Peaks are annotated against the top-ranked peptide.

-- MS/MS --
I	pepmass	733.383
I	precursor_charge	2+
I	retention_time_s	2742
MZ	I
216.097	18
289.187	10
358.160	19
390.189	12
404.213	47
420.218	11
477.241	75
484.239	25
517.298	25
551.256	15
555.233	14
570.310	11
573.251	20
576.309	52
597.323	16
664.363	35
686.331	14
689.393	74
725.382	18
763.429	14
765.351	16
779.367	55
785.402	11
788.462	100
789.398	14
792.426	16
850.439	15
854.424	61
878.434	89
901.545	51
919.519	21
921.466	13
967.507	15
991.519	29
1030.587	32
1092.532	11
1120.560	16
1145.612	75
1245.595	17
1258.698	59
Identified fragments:
763.429 → y7
919.519 → y9
Candidate: VGDFQGVSLSTISR - low, 60% / none of these - low, 40%
Observed mass: 1464.751 Da

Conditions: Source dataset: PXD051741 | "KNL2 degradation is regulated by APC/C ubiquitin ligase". Taxon: Arabidopsis thaliana. Sample conditions: extract: IgG bead affinity purification, in-gel tryptic digest. Digestion was done with trypsin. Spectra were acquired on maXis.